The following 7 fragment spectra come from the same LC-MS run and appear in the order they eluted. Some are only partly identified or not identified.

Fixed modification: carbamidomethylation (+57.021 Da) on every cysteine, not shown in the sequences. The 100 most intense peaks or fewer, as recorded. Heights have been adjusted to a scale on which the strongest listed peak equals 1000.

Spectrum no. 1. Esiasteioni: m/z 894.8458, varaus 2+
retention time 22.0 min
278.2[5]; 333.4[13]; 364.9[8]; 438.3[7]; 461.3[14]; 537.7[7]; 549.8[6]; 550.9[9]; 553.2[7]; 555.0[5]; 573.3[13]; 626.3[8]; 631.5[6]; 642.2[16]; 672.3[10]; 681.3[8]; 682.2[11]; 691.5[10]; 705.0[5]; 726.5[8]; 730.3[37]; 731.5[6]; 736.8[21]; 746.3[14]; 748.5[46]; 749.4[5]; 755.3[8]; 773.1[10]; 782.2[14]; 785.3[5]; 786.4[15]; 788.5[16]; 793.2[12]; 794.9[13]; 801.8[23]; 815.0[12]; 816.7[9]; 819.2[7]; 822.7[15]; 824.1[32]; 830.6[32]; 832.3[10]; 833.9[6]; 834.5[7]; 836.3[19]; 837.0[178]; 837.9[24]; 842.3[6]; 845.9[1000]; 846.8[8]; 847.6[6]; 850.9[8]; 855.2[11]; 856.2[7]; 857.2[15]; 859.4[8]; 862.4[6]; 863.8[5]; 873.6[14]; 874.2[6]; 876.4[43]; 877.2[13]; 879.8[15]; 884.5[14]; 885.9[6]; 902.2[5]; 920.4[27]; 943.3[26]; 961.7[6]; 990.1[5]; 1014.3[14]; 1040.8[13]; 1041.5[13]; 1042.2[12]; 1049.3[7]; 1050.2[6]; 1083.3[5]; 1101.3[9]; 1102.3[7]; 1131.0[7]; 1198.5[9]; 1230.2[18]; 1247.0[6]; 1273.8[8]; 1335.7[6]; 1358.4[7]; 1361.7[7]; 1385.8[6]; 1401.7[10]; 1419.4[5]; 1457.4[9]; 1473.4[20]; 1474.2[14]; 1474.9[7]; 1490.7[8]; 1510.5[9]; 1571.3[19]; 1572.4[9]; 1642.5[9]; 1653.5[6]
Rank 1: AEEGGES(+79.97)EGDASEKDAK
How sure: very high, 99%
Precursor error: +2.0 ppm
Bonds covered: 2 of 16
From protein: 17S U2 SnRNP complex component HTATSF1 (Htatsf1, Q8BGC0)
What each peak is: 748.5 [y7], 920.4 [y9], 943.3 [b10-H3PO4], 845.9 [precursor-H3PO4++], 749.4 [y7 iso1]

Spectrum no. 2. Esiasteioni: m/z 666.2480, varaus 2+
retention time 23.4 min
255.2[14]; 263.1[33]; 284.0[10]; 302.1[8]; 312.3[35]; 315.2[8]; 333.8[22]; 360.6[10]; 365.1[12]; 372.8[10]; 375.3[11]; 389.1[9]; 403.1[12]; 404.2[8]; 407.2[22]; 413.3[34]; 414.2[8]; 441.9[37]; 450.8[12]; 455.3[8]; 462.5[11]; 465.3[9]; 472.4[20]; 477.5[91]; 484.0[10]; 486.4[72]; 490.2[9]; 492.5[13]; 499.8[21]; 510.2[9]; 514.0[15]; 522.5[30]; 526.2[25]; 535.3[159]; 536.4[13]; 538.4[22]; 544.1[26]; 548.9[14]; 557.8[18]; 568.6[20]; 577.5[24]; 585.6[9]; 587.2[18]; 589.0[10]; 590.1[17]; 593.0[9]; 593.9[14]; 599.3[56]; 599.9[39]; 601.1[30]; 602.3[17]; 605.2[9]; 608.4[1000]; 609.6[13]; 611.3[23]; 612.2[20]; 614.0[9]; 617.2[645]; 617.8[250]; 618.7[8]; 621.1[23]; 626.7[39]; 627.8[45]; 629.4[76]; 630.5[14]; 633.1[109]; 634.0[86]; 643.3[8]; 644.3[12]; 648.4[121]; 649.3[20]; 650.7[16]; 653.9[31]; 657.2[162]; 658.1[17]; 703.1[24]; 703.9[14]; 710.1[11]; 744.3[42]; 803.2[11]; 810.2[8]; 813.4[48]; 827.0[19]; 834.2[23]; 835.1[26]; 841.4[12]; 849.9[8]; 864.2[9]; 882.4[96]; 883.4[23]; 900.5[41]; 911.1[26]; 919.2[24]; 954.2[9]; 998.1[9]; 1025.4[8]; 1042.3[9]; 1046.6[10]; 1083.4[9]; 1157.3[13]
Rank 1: FDASS(+79.97)DSETHR
How sure: high, 85%
Alternatives: FDAS(+79.97)SDSETHR (very low, 15%)
The peaks do not settle the modification site.
Precursor error: -0.9 ppm
Bonds covered: 6 of 10
From protein: Centrosomal protein of 97 kDa (Cep97, Q9CZ62)
What each peak is (top candidate): 312.3 [y2], 413.3 [y3], 629.4 [y5], 744.3 [y6], 499.8 [y8++], 535.3 [y9++], 263.1 [b2], 919.2 [b8], 611.3 [y5-H2O], 813.4 [y7-H3PO4], 407.2 [y7-H3PO4++], 900.5 [y8-H3PO4], 486.4 [y9-H3PO4++], 617.2 [precursor-H3PO4++], 657.2 [precursor-H2O++], 414.2 [y3 iso1], 630.5 [y5 iso1]

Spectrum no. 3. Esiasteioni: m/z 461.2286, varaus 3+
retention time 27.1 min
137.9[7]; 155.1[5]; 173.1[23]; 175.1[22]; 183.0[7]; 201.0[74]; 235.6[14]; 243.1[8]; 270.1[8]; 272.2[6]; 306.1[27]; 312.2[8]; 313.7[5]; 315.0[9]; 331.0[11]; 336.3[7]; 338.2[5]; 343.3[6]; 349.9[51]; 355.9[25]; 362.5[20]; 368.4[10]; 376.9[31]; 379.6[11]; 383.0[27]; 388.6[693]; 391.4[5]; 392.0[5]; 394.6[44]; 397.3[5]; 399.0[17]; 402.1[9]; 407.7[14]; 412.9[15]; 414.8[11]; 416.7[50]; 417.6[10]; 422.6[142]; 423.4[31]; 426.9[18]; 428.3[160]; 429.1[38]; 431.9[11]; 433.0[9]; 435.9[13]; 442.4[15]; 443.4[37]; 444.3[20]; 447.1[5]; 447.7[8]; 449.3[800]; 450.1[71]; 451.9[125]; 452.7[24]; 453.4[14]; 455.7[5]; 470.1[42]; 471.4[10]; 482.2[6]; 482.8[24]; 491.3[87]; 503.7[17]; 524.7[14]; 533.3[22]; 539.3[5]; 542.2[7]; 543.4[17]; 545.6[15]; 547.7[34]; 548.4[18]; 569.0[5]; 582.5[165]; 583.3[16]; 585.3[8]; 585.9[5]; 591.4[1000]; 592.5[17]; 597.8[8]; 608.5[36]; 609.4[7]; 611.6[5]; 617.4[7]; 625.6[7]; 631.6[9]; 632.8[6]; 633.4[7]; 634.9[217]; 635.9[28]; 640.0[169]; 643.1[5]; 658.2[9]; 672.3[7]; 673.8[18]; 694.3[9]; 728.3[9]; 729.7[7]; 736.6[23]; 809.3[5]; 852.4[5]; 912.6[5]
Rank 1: LSSLEKSS(+79.97)PTPR
How sure: moderate, 70%
Alternatives: LSSLEKS(+79.97)SPTPR (very low, 25%)
The peaks do not settle the modification site.
From protein: Elongation factor 1-delta (Eef1d, P57776)
What each peak is (top candidate): 175.1 [y1], 470.1 [y4], 491.3 [y8++], 591.4 [y10++], 394.6 [y10+++], 634.9 [y11++], 201.0 [b2], 582.5 [y10-H2O++], 388.6 [y10-H2O+++], 173.1 [a2]

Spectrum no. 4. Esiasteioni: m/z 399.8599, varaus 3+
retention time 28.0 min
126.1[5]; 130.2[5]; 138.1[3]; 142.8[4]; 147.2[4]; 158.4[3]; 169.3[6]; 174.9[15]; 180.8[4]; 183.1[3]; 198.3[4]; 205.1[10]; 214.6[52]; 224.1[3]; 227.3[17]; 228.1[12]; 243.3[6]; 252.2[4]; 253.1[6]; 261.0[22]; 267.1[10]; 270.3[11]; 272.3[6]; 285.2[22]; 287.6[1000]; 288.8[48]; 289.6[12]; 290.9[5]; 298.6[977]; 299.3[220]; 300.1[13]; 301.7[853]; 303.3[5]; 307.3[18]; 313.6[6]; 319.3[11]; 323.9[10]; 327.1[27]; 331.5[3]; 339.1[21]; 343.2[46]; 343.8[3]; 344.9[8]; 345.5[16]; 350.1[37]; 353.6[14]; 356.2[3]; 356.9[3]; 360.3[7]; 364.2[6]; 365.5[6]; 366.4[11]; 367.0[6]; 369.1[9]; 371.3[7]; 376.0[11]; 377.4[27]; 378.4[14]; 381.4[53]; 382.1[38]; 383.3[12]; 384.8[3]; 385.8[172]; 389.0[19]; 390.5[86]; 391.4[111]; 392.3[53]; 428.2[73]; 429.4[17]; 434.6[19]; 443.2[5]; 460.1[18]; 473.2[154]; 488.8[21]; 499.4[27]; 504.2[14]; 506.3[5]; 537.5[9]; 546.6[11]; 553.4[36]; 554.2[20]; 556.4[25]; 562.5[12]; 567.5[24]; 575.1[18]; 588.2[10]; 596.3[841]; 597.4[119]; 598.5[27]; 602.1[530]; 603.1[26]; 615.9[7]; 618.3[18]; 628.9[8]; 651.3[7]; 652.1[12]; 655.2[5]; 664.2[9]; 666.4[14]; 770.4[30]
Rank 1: S(+79.97)HSPLPAPPSK
How sure: low, 50%
Alternatives: SHS(+79.97)PLPAPPSK (low, 45%)
The peaks do not settle the modification site.
From protein: Serine/arginine-rich splicing factor 6 (Srsf6, Q3TWW8)
What each peak is (top candidate): 428.2 [y4], 214.6 [y4++], 499.4 [y5], 596.3 [y6], 298.6 [y6++], 602.1 [b5], 301.7 [b5++], 350.1 [b6++], 770.4 [b7], 385.8 [b7++], 391.4 [b4-H3PO4], 597.4 [y6 iso1], 603.1 [b5 iso1]

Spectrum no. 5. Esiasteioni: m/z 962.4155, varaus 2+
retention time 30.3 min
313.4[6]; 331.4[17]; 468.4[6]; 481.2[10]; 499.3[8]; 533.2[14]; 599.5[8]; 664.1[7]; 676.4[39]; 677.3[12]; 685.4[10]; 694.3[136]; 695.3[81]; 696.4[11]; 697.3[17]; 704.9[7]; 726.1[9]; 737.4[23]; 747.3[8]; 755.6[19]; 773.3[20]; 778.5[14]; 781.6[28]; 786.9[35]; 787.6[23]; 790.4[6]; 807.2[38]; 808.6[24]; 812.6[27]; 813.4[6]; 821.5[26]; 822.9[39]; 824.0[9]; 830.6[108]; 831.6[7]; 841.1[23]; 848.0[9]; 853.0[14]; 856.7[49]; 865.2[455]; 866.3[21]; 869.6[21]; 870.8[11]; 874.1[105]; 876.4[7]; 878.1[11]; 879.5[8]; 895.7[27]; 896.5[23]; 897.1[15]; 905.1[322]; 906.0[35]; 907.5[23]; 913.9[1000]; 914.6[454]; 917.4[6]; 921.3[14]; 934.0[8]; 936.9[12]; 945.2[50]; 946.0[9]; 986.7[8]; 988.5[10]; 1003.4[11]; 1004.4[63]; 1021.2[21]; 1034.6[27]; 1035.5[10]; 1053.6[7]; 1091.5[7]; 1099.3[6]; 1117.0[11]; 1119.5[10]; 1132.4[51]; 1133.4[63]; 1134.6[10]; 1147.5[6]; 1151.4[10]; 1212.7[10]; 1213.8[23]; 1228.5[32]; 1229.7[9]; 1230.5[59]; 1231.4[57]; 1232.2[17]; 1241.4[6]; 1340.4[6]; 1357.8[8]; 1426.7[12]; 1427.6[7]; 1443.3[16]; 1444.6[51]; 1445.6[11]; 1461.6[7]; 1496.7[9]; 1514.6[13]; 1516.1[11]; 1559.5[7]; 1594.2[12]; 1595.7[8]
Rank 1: ANS(+79.97)KSEGS(+79.97)PVLPHEPSK
How sure: high, 85%
Alternatives: ANSKS(+79.97)EGS(+79.97)PVLPHEPSK (very low, 10%)
The peaks do not settle the modification site.
Precursor error: -0.6 ppm
Bonds covered: 2 of 16
From protein: Traf2 and NCK-interacting protein kinase (Tnik, P83510)
What each peak is (top candidate): 694.3 [y6], 807.2 [y7], 1230.5 [b11], 676.4 [y6-H2O], 1132.4 [b11-H3PO4], 913.9 [precursor-H3PO4++], 1231.4 [b11 iso1]

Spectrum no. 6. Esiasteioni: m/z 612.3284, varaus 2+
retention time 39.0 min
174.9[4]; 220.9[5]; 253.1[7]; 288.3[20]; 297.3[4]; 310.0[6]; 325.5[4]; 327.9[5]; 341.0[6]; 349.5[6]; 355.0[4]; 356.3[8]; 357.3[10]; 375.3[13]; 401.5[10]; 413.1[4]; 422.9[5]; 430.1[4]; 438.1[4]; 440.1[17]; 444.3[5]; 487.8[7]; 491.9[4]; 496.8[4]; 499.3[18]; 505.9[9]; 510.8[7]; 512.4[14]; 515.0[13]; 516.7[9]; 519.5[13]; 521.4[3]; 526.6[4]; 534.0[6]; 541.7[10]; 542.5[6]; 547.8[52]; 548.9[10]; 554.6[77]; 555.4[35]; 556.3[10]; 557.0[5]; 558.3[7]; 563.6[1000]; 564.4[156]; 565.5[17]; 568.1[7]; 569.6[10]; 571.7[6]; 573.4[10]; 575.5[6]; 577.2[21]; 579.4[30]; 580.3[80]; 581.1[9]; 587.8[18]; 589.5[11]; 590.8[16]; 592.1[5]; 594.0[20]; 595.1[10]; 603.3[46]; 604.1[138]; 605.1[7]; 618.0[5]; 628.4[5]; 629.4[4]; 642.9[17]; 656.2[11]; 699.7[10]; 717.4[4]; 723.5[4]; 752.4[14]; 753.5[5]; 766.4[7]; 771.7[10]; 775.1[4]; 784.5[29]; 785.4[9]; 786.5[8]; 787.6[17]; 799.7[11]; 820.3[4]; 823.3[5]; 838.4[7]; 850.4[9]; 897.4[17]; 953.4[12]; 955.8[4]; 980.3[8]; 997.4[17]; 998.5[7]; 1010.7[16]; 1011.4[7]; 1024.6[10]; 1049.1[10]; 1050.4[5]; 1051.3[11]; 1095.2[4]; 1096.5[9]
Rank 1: KAASS(+79.97)ANLLLR
How sure: low, 55%
Alternatives: KAAS(+79.97)SANLLLR (low, 45%)
The peaks do not settle the modification site.
From protein: Echinoderm microtubule-associated protein-like 3 (Eml3, Q8VC03)
What each peak is (top candidate): 579.4 [b6-NH3], 563.6 [precursor-H3PO4++], 603.3 [precursor-H2O++]

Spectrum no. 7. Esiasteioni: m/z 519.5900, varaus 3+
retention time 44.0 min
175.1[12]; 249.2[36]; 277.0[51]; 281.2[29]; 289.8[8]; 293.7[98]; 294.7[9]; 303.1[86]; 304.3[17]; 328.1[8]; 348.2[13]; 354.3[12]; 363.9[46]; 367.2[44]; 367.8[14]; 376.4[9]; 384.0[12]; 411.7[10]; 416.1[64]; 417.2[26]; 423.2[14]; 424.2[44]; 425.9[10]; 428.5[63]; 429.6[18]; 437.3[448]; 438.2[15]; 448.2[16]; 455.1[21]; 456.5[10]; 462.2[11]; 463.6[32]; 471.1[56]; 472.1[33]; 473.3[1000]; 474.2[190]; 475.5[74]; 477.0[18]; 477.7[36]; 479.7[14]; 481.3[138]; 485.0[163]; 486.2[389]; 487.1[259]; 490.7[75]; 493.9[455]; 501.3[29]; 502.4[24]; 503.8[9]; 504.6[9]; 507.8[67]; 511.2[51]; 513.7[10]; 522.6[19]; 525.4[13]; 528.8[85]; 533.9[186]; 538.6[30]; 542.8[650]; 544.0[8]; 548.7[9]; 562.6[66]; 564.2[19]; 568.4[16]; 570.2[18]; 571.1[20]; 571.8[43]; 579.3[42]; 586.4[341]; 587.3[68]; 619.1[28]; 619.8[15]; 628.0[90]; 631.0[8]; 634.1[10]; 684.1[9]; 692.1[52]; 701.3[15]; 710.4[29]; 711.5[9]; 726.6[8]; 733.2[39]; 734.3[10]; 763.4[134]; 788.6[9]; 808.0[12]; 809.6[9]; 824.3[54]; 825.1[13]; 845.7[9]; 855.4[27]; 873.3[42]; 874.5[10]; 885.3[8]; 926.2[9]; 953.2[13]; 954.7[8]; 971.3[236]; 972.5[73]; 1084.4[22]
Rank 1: RSLS(+79.97)ADNFIGIQR
How sure: high, 95%
Precursor error: -1.7 ppm
Bonds covered: 5 of 12
From protein: Cyclin-Y-like protein 1 (Ccnyl1, D3YUJ3)
What each peak is: 303.1 [y2], 473.3 [y4], 586.4 [y5], 293.7 [y5++], 367.2 [y6++], 424.2 [y7++], 710.4 [b6], 824.3 [b7], 971.3 [b8], 486.2 [b8++], 1084.4 [b9], 542.8 [b9++], 628.0 [b11++], 249.2 [b5-H3PO4++], 363.9 [b7-H3PO4++], 437.3 [b8-H3PO4++], 493.9 [b9-H3PO4++], 533.9 [b9-H2O++], 579.3 [b11-H3PO4++], 474.2 [y4 iso1], 587.3 [y5 iso1], 711.5 [b6 iso1], 825.1 [b7 iso1], 972.5 [b8 iso1]

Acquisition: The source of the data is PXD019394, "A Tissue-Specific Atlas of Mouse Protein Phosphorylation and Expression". Organism of origin: Mus musculus. The sample: run type: fraction series; material: testis; extract: phosphopeptides, SCX-IMAC enrichment; fraction: 9. The digest was prepared with trypsin. Mass spectrometer LTQ Orbitrap, fragmentation CID. MS2 resolution: low (0.5 m/z tolerance).